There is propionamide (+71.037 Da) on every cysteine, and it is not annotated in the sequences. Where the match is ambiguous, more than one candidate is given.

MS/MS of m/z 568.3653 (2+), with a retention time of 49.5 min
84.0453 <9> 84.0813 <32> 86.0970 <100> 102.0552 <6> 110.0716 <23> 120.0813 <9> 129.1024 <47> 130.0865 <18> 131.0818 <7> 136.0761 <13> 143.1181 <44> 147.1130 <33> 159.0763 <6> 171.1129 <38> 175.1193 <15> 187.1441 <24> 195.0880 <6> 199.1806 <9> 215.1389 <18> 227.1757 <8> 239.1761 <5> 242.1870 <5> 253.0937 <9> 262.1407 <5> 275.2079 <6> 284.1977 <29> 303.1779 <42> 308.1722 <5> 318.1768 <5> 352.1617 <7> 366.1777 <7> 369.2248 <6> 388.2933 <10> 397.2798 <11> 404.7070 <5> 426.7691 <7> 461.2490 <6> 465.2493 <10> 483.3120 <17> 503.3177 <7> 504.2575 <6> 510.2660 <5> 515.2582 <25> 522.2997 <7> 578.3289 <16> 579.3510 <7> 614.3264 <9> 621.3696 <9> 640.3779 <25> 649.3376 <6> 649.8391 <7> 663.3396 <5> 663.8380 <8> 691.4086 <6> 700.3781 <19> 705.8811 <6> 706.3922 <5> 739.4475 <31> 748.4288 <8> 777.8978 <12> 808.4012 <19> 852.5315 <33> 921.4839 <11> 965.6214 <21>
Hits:
  AVILVHDIKK | very strong
Intensity explained: 61%
Backbone bonds with an ion: 8 of 9
Taxon: Homo sapiens
Neutral mass: 1134.716 Da
Order not fixed by the main ion series: A1-V2
Peaks accounted for:
- y1, 147.1130
- y2, 275.2079
- y3, 388.2933
- y4, 503.3177
- y5, 640.3779
- y6, 739.4475
- y7, 852.5315
- y7 2+, 426.7691
- y8, 965.6214
- y8 2+, 483.3120
- b2, 171.1129
- b3, 284.1977
- b4, 397.2798
- b7, 748.4288
- y1-H2O, 129.1024
- y1-NH3, 130.0865
- a2, 143.1181
- int(IL-CO), 199.1806
- int(IL), 227.1757
- int(IK), 242.1870
- int(HD), 253.0937
- int(VHD), 352.1617
- int(HDI), 366.1777
- int(LVHD), 465.2493
- Imm-K-NH3, 84.0813
- Imm-L/I, 86.0970
- Imm-H, 110.0716

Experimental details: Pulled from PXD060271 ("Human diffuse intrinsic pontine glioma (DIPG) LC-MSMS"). Sampled organism(s): Homo sapiens. The study examines how H3.3K27M oncohistones drive CREB5/ID1 expression to sustain stem-like states in diffuse intrinsic pontine glioma (DIPG) cells, and how CREB5 works with the chromatin remodeler BRG1. This dataset is an anti-Flag immunoprecipitation mass spectrometry experiment in DIPG cells, comparing a Flag-tagged bait with an empty vector control. Digestion of the proteins employed trypsin. MS/MS on Q Exactive HF, fragmentation by HCD.